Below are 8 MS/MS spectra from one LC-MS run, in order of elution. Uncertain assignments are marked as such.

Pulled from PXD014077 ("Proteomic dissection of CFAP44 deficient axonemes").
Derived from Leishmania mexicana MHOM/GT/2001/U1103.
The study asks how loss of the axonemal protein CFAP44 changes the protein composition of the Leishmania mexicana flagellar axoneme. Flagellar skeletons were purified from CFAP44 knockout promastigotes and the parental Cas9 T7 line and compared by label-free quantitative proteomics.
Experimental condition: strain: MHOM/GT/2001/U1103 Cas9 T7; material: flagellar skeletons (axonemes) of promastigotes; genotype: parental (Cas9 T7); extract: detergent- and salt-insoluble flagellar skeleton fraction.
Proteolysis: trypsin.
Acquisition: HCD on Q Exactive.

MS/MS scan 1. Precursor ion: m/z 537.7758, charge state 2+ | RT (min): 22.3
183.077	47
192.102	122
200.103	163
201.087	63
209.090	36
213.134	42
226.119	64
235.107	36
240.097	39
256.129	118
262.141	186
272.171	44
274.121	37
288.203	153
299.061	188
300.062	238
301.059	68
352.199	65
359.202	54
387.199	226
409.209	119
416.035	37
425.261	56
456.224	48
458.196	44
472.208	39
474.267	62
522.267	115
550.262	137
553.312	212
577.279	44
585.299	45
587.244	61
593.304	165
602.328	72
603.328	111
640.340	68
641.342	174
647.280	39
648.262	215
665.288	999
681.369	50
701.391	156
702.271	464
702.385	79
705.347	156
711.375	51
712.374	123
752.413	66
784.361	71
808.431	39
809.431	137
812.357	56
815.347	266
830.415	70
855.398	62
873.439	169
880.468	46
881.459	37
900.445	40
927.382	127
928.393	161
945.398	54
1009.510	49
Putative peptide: DEARDDIIK (prob. 50%)
Explained peaks:
183.077	47	unassigned
192.102	122	unassigned
200.103	163	unassigned
201.087	63	unassigned
209.090	36	unassigned
213.134	42	unassigned
226.119	64	unassigned
235.107	36	unassigned
240.097	39	unassigned
256.129	118	unassigned
262.141	186	unassigned
272.171	44	unassigned
274.121	37	unassigned
288.203	153	unassigned
299.061	188	unassigned
300.062	238	unassigned
301.059	68	unassigned
352.199	65	unassigned
359.202	54	unassigned
387.199	226	unassigned
409.209	119	unassigned
416.035	37	unassigned
425.261	56	unassigned
456.224	48	unassigned
458.196	44	unassigned
472.208	39	b4
474.267	62	unassigned
522.267	115	unassigned
550.262	137	unassigned
553.312	212	unassigned
577.279	44	unassigned
585.299	45	unassigned
587.244	61	b5
593.304	165	unassigned
602.328	72	unassigned
603.328	111	y5
640.340	68	unassigned
641.342	174	unassigned
647.280	39	unassigned
648.262	215	unassigned
665.288	999	unassigned
681.369	50	unassigned
701.391	156	unassigned
702.271	464	b6
702.385	79	unassigned
705.347	156	unassigned
711.375	51	unassigned
712.374	123	unassigned
752.413	66	unassigned
784.361	71	unassigned
808.431	39	unassigned
809.431	137	unassigned
812.357	56	unassigned
815.347	266	b7
830.415	70	unassigned
855.398	62	unassigned
873.439	169	unassigned
880.468	46	unassigned
881.459	37	unassigned
900.445	40	unassigned
927.382	127	unassigned
928.393	161	unassigned
945.398	54	unassigned
1009.510	49	unassigned

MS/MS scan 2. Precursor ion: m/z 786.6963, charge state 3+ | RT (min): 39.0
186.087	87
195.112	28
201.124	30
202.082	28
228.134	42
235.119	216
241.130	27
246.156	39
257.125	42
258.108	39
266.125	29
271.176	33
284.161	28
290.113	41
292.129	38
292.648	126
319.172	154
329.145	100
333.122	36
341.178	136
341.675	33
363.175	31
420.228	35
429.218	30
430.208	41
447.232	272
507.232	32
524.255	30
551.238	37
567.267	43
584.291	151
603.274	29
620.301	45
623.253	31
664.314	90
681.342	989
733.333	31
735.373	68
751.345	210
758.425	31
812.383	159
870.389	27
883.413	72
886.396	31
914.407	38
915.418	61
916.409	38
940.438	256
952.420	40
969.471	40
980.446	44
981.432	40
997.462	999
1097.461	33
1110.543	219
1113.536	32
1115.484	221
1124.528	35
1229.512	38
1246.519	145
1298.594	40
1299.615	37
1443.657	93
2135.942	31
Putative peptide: KYQEAMYGSGMIGGAMPHQSGR at M+2 (prob. 99%)
Mods: none
Elemental formula: C99H154N30O31S3
Organism: Leishmania mexicana
Explained peaks:
186.087	87	internal GGA
195.112	28	unassigned
201.124	30	unassigned
202.082	28	internal GSG
228.134	42	internal IGG
235.119	216	internal PH
241.130	27	unassigned
246.156	39	unassigned
257.125	42	unassigned
258.108	39	internal QE
266.125	29	internal HQ
271.176	33	unassigned
284.161	28	unassigned
290.113	41	unassigned
292.129	38	internal YQ
292.648	126	y5^2
319.172	154	y3
329.145	100	internal QEA
333.122	36	internal GSGM
341.178	136	y6^2
341.675	33	unassigned
363.175	31	internal PHQ
420.228	35	b3
429.218	30	y4-H2O
430.208	41	y4-NH3
447.232	272	y4
507.232	32	internal PHQSG
524.255	30	unassigned
551.238	37	unassigned
567.267	43	y5-NH3
584.291	151	y5
603.274	29	b5-NH3
620.301	45	b5
623.253	31	unassigned
664.314	90	y6-NH3
681.342	989	y6
733.333	31	b6-H2O
735.373	68	unassigned
751.345	210	b6
758.425	31	unassigned
812.383	159	y7
870.389	27	unassigned
883.413	72	y8
886.396	31	unassigned
914.407	38	b7
915.418	61	b7 13C
916.409	38	unassigned
940.438	256	y9
952.420	40	unassigned
969.471	40	unassigned
980.446	44	y10-NH3
981.432	40	unassigned
997.462	999	y10
1097.461	33	b10-H2O
1110.543	219	y11
1113.536	32	unassigned
1115.484	221	b10
1124.528	35	unassigned
1229.512	38	b11-NH3
1246.519	145	b11
1298.594	40	y13
1299.615	37	unassigned
1443.657	93	unassigned
2135.942	31	unassigned

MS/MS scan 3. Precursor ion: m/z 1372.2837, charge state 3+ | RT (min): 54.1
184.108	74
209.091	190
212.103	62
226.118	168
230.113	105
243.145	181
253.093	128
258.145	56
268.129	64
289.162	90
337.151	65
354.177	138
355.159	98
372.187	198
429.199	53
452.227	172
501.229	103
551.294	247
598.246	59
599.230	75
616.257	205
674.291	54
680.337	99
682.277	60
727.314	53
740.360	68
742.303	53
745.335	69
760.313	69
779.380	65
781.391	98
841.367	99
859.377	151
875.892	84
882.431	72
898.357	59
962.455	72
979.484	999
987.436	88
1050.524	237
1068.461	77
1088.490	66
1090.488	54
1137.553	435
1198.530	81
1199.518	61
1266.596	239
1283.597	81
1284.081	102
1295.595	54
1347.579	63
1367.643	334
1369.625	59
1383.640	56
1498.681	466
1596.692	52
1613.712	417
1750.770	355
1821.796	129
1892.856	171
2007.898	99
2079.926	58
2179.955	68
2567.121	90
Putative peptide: NKEEDGSVGATQMSIGLTDTADAAHDMTESAPTTEVYNR at M+2 (prob. 99%)
Mods: none
Elemental formula: C167H266N48O69S2
Organism: Leishmania mexicana
Explained peaks:
184.108	74	unassigned
209.091	190	unassigned
212.103	62	internal TQ-H2O
226.118	168	b2-NH3
230.113	105	internal TQ
243.145	181	b2
253.093	128	internal HD
258.145	56	internal KE
268.129	64	unassigned
289.162	90	y2
337.151	65	unassigned
354.177	138	b3-H2O
355.159	98	b3-NH3
372.187	198	b3
429.199	53	internal PTTE
452.227	172	y3
501.229	103	b4
551.294	247	y4
598.246	59	b5-H2O
599.230	75	b5-NH3
616.257	205	b5
674.291	54	b13^2
680.337	99	y5
682.277	60	unassigned
727.314	53	unassigned
740.360	68	unassigned
742.303	53	b7-H2O
745.335	69	unassigned
760.313	69	b7
779.380	65	unassigned
781.391	98	y6
841.367	99	b8-H2O
859.377	151	b8
875.892	84	y15^2
882.431	72	y7
898.357	59	unassigned
962.455	72	y8-NH3
979.484	999	y8
987.436	88	b10
1050.524	237	y9
1068.461	77	unassigned
1088.490	66	b11
1090.488	54	y20^2
1137.553	435	y10
1198.530	81	y22^2
1199.518	61	b12-NH3
1266.596	239	y11
1283.597	81	unassigned
1284.081	102	unassigned
1295.595	54	unassigned
1347.579	63	b13
1367.643	334	y12
1369.625	59	unassigned
1383.640	56	y26^2
1498.681	466	y13
1596.692	52	y14-NH3
1613.712	417	y14
1750.770	355	y15
1821.796	129	y16
1892.856	171	y17
2007.898	99	y18
2079.926	58	unassigned
2179.955	68	y20
2567.121	90	unassigned

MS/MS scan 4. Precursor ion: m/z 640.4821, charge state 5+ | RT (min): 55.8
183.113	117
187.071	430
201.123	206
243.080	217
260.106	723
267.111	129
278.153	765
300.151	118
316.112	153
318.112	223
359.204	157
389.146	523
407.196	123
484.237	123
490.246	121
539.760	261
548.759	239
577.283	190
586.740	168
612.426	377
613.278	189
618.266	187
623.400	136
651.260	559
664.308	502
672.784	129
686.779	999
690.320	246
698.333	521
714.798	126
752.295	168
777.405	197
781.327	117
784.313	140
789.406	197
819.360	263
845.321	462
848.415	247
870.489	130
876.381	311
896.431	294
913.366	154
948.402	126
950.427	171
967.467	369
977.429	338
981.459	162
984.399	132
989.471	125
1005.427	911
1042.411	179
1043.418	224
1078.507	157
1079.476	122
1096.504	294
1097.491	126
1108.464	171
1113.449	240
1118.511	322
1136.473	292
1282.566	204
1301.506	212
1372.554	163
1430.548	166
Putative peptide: MQEMKEEHEEAMEGLLGEEAGRFEEMK at M+1 (prob. 99%)
Mods: none
Elemental formula: C132H209N35O49S4
Explained peaks:
183.113	117	unassigned
187.071	430	internal EG
201.123	206	unassigned
243.080	217	b2-NH3
260.106	723	b2
267.111	129	internal EH
278.153	765	y2
300.151	118	unassigned
316.112	153	internal GEE
318.112	223	internal MEG
359.204	157	unassigned
389.146	523	b3
407.196	123	y3
484.237	123	y8^2
490.246	121	unassigned
539.760	261	y9-H2O^2
548.759	239	y9^2
577.283	190	unassigned
586.740	168	b9^2
612.426	377	unassigned
613.278	189	y10^2
618.266	187	unassigned
623.400	136	unassigned
651.260	559	b10^2
664.308	502	unassigned
672.784	129	unassigned
686.779	999	b11^2
690.320	246	unassigned
698.333	521	y12^2
714.798	126	unassigned
752.295	168	b12^2
777.405	197	unassigned
781.327	117	unassigned
784.313	140	unassigned
789.406	197	unassigned
819.360	263	unassigned
845.321	462	b14^2
848.415	247	unassigned
870.489	130	unassigned
876.381	311	unassigned
896.431	294	y7
913.366	154	unassigned
948.402	126	unassigned
950.427	171	unassigned
967.467	369	y8
977.429	338	unassigned
981.459	162	unassigned
984.399	132	unassigned
989.471	125	unassigned
1005.427	911	unassigned
1042.411	179	unassigned
1043.418	224	b8
1078.507	157	y9-H2O
1079.476	122	y9-NH3
1096.504	294	y9
1097.491	126	unassigned
1108.464	171	unassigned
1113.449	240	unassigned
1118.511	322	unassigned
1136.473	292	unassigned
1282.566	204	y11
1301.506	212	b10
1372.554	163	b11
1430.548	166	unassigned

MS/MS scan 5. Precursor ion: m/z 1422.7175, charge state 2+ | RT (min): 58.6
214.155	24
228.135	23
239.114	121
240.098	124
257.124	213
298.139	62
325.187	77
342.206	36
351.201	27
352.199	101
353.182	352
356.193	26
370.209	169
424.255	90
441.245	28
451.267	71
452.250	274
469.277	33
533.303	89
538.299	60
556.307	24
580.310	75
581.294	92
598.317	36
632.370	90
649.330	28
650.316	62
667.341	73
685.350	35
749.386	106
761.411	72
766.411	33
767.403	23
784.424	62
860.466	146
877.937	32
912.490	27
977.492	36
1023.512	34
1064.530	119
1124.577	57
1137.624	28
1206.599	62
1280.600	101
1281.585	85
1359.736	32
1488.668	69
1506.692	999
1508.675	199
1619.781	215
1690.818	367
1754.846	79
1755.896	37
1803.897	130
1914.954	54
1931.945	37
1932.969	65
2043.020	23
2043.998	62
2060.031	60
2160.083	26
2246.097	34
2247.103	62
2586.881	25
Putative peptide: QQLVESVQQIALPESESSEEVSATVR at M+1 (prob. 95%)
Mods: none
Elemental formula: C119H199N33O47
Organism: Leishmania mexicana
Explained peaks:
214.155	24	unassigned
228.135	23	internal VQ
239.114	121	b2-H2O
240.098	124	b2-NH3
257.124	213	b2
298.139	62	unassigned
325.187	77	unassigned
342.206	36	unassigned
351.201	27	unassigned
352.199	101	b3-H2O
353.182	352	b3-NH3
356.193	26	internal VQQ
370.209	169	b3
424.255	90	unassigned
441.245	28	internal QQIA
451.267	71	b4-H2O
452.250	274	b4-NH3
469.277	33	b4
533.303	89	y5
538.299	60	unassigned
556.307	24	unassigned
580.310	75	b5-H2O
581.294	92	b5-NH3
598.317	36	b5
632.370	90	y6
649.330	28	unassigned
650.316	62	unassigned
667.341	73	b6-H2O
685.350	35	b6
749.386	106	unassigned
761.411	72	y7
766.411	33	b7-H2O
767.403	23	b7-NH3
784.424	62	b7
860.466	146	unassigned
877.937	32	unassigned
912.490	27	b8
977.492	36	y9
1023.512	34	b9-NH3
1064.530	119	y10
1124.577	57	unassigned
1137.624	28	unassigned
1206.599	62	unassigned
1280.600	101	y12
1281.585	85	unassigned
1359.736	32	unassigned
1488.668	69	y14-H2O
1506.692	999	y14
1508.675	199	unassigned
1619.781	215	y15
1690.818	367	y16
1754.846	79	unassigned
1755.896	37	unassigned
1803.897	130	y17
1914.954	54	y18-NH3
1931.945	37	y18
1932.969	65	unassigned
2043.020	23	y19-NH3
2043.998	62	unassigned
2060.031	60	y19
2160.083	26	unassigned
2246.097	34	y21
2247.103	62	y21 13C
2586.881	25	unassigned

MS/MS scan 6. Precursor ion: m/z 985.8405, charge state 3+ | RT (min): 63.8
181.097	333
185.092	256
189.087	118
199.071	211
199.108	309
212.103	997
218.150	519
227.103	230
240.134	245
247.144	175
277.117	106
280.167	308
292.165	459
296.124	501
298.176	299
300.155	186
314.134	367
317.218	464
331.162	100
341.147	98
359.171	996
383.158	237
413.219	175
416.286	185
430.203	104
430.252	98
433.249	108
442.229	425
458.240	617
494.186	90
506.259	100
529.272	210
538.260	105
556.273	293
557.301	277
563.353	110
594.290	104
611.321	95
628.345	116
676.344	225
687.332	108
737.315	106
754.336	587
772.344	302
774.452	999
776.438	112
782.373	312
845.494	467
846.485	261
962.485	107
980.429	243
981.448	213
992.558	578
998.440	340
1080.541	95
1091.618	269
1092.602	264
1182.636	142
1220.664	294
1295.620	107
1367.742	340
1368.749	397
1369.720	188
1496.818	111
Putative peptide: ESPSEKNPEPTVYKFEVFAPNFVVAK at M+2 (prob. 99%)
Mods: none
Elemental formula: C138H205N31O41
Explained peaks:
181.097	333	internal PT-H2O
185.092	256	internal SP
189.087	118	a2
199.071	211	b2-H2O
199.108	309	internal PT
212.103	997	internal NP
218.150	519	y2
227.103	230	internal PE
240.134	245	unassigned
247.144	175	internal VF
277.117	106	internal FE
280.167	308	internal PTV-H2O
292.165	459	internal YK
296.124	501	b3-H2O
298.176	299	internal PTV
300.155	186	unassigned
314.134	367	b3
317.218	464	y3
331.162	100	unassigned
341.147	98	internal NPE
359.171	996	internal PNF
383.158	237	b4-H2O
413.219	175	unassigned
416.286	185	y4
430.203	104	unassigned
430.252	98	unassigned
433.249	108	unassigned
442.229	425	internal PSEK
458.240	617	internal PNFV
494.186	90	unassigned
506.259	100	unassigned
529.272	210	unassigned
538.260	105	unassigned
556.273	293	internal PSEKN
557.301	277	unassigned
563.353	110	y5
594.290	104	unassigned
611.321	95	unassigned
628.345	116	internal PNFVVA
676.344	225	unassigned
687.332	108	internal PEPTVY
737.315	106	unassigned
754.336	587	b7-H2O
772.344	302	b7
774.452	999	y7
776.438	112	unassigned
782.373	312	unassigned
845.494	467	y8
846.485	261	unassigned
962.485	107	unassigned
980.429	243	b9-H2O
981.448	213	unassigned
992.558	578	y9
998.440	340	b9
1080.541	95	unassigned
1091.618	269	y10
1092.602	264	unassigned
1182.636	142	unassigned
1220.664	294	y11
1295.620	107	b12
1367.742	340	y12
1368.749	397	y12 13C
1369.720	188	unassigned
1496.818	111	unassigned

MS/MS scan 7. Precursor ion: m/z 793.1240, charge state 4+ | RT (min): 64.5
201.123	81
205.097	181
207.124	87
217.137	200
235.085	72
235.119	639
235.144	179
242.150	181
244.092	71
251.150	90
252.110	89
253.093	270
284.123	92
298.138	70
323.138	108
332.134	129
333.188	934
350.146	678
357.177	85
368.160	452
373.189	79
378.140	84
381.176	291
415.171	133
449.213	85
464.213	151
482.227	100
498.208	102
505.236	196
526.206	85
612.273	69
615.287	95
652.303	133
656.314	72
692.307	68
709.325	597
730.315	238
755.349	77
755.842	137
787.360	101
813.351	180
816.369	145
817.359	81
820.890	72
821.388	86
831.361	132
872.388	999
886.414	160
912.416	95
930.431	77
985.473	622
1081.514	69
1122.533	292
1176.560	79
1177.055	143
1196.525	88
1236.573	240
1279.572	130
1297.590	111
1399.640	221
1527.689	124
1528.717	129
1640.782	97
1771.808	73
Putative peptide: GFYVPHDPPADTVMLQYNHLYGFGDGTR at M+2 (prob. 99%)
Mods: none
Elemental formula: C145H203N37O42S
Organism: Leishmania mexicana
Explained peaks:
201.123	81	internal TV
205.097	181	b2
207.124	87	internal PH-CO
217.137	200	unassigned
235.085	72	unassigned
235.119	639	internal PH
235.144	179	unassigned
242.150	181	internal LQ
244.092	71	unassigned
251.150	90	internal HL
252.110	89	internal NH
253.093	270	internal HD
284.123	92	internal PAD
298.138	70	unassigned
323.138	108	unassigned
332.134	129	unassigned
333.188	934	y3
350.146	678	b3-H2O
357.177	85	unassigned
368.160	452	b3
373.189	79	internal MLQ
378.140	84	unassigned
381.176	291	internal DPPA
415.171	133	internal YNH
449.213	85	b4-H2O
464.213	151	unassigned
482.227	100	internal PPADT
498.208	102	unassigned
505.236	196	y5
526.206	85	unassigned
612.273	69	unassigned
615.287	95	internal PHDPPA
652.303	133	y6
656.314	72	unassigned
692.307	68	y7-NH3
709.325	597	y7
730.315	238	unassigned
755.349	77	b14-H2O^2
755.842	137	y13-NH3^2
787.360	101	unassigned
813.351	180	unassigned
816.369	145	b7
817.359	81	unassigned
820.890	72	b15^2
821.388	86	b15^2 13C
831.361	132	unassigned
872.388	999	y8
886.414	160	y15^2
912.416	95	unassigned
930.431	77	unassigned
985.473	622	y9
1081.514	69	b10
1122.533	292	y10
1176.560	79	y21^2
1177.055	143	y21^2 13C
1196.525	88	b11
1236.573	240	y11
1279.572	130	b12-H2O
1297.590	111	b12
1399.640	221	y12
1527.689	124	b14
1528.717	129	unassigned
1640.782	97	b15
1771.808	73	y15

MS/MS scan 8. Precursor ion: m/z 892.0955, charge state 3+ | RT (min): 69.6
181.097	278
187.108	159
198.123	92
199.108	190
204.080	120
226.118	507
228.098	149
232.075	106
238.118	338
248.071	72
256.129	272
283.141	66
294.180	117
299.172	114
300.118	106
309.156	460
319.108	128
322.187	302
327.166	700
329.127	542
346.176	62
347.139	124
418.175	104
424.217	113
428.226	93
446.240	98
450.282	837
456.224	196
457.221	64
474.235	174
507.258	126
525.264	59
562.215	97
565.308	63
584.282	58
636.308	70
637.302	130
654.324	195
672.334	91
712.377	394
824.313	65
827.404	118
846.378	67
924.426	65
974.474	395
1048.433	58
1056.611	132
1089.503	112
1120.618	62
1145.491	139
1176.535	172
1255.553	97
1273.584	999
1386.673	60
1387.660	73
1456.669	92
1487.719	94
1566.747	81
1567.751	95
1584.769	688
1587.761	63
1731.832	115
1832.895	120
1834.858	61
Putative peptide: VSC[Carbamidomethyl]APTPQTFPTLPSDFDFDFRK at M+1 (prob. 99%)
Mods: carbamidomethylation on C3
Elemental formula: C122H177N29O37S
Organism: Leishmania mexicana
Explained peaks:
181.097	278	internal PT-H2O
187.108	159	b2
198.123	92	internal PQ-CO
199.108	190	internal PT
204.080	120	internal C[Carbamidomethyl]A-CO
226.118	507	internal PQ
228.098	149	unassigned
232.075	106	internal C[Carbamidomethyl]A
238.118	338	unassigned
248.071	72	internal SC[Carbamidomethyl]
256.129	272	unassigned
283.141	66	unassigned
294.180	117	unassigned
299.172	114	unassigned
300.118	106	internal PSD
309.156	460	internal TPQ-H2O
319.108	128	internal SC[Carbamidomethyl]A
322.187	302	unassigned
327.166	700	internal TPQ
329.127	542	b3-H2O
346.176	62	internal TFP
347.139	124	b3
418.175	104	b4
424.217	113	internal PTPQ
428.226	93	unassigned
446.240	98	unassigned
450.282	837	y3
456.224	196	unassigned
457.221	64	unassigned
474.235	174	internal PQTF
507.258	126	unassigned
525.264	59	internal PTPQT
562.215	97	internal PSDFD
565.308	63	y4
584.282	58	unassigned
636.308	70	unassigned
637.302	130	y10^2
654.324	195	unassigned
672.334	91	internal PTPQTF
712.377	394	y5
824.313	65	unassigned
827.404	118	y6
846.378	67	unassigned
924.426	65	b9-H2O
974.474	395	y7
1048.433	58	unassigned
1056.611	132	unassigned
1089.503	112	b10
1120.618	62	unassigned
1145.491	139	unassigned
1176.535	172	y9
1255.553	97	unassigned
1273.584	999	y10
1386.673	60	y11
1387.660	73	unassigned
1456.669	92	unassigned
1487.719	94	y12
1566.747	81	b15-H2O
1567.751	95	b15-NH3
1584.769	688	b15
1587.761	63	unassigned
1731.832	115	y14
1832.895	120	y15
1834.858	61	unassigned